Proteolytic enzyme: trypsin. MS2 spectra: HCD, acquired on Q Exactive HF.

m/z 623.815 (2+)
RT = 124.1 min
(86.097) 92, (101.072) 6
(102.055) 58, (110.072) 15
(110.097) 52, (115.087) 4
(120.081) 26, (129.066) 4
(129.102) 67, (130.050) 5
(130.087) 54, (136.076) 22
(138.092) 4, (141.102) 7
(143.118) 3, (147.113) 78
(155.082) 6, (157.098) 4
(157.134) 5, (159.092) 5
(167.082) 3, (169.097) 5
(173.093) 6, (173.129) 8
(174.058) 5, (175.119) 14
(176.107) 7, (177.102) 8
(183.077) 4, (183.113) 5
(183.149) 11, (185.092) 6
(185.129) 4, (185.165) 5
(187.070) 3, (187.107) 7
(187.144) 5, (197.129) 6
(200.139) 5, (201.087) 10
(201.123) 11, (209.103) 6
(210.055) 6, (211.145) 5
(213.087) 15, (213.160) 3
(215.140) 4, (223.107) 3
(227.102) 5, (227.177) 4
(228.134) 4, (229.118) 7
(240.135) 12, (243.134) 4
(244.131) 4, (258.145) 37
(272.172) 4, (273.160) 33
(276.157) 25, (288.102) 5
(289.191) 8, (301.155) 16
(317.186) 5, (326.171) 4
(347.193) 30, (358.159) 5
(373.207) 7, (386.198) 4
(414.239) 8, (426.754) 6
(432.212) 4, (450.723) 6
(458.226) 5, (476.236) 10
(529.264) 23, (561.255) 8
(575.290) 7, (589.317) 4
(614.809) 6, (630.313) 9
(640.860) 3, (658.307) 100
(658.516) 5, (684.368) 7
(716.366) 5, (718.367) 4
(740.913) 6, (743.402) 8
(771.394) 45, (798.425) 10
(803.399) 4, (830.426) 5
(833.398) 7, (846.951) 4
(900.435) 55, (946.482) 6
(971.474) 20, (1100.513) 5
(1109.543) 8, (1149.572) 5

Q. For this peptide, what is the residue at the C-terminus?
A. Lysine (K)

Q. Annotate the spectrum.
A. 658.307 is b6 | 86.097 is Imm-L/I | 147.113 is y1 | 129.102 is y1-H2O | 102.055 is Imm-E | 900.435 is b8 | 130.087 is y1-NH3 | 771.394 is b7 | 258.145 is y2-H2O | 347.193 is y3 | 276.157 is y2 | 529.264 is b5 | 971.474 is b9 | 476.236 is y4 | 201.087 is internal EA | 630.313 is a6 | 414.239 is b4 | 833.398 is y7 | 187.107 is a2 | 614.809 is prec-H2O++ | 450.723 is b8++ | 173.093 is internal EA-CO | 1100.513 is b10 | 458.226 is y4-H2O | 200.139 is internal KA | 358.159 is internal DEL | 386.198 is b7++ | 215.140 is internal EL-CO | 589.317 is y5 | 243.134 is internal EL | 326.171 is b3-NH3 | 244.131 is internal DK | 183.077 is internal EA-H2O | 718.367 is y6

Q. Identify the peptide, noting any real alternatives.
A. VDKADELEAEK - very high

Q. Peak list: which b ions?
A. b4, b5, b6, b7, b8, b9 and b10.